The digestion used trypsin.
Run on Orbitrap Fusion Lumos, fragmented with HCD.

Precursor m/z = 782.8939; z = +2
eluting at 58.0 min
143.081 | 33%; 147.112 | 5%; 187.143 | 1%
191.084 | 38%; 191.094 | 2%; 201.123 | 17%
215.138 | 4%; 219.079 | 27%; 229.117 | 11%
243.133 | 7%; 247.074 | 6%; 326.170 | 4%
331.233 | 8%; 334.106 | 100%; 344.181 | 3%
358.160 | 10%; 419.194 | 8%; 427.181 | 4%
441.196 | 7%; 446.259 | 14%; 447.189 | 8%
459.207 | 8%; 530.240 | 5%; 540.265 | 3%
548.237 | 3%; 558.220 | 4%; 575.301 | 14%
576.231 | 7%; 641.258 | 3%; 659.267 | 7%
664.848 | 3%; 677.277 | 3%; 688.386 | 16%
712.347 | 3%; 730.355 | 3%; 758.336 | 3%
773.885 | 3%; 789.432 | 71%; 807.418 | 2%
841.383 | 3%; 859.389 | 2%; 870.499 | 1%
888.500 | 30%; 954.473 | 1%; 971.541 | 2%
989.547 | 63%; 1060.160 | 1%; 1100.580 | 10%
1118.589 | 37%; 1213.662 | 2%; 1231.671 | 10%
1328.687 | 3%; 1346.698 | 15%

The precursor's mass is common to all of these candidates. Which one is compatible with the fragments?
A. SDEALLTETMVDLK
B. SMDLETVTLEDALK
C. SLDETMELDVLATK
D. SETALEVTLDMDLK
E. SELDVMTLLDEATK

Answer: B
A count of matched b and y ions gives 3 for A, 16 for B, 4 for C, 2 for D and 2 for E.

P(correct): 99%
Assignments:
147.112  y1
187.143  internal-TL-28
191.084  a2
201.123  internal-TV
215.138  internal-TL
219.079  b2
229.117  internal-DL
243.133  internal-LE
247.074  internal-MD
326.170  internal-LET-18
331.233  y3
334.106  b3
344.181  internal-LET
358.160  internal-DLE
419.194  a4
446.259  y4
447.189  b4
459.207  internal-DLET
548.237  a5
558.220  b5-18
575.301  y5
576.231  b5
659.267  b6-18
664.848  y12-18^2
677.277  b6
688.386  y6
758.336  b7-18
773.885  p-18^2
789.432  y7
859.389  b8-18
888.500  y8
971.541  y9-18
989.547  y9
1100.580  y10-18
1118.589  y10
1213.662  y11-18
1231.671  y11
1328.687  y12-18
1346.698  y12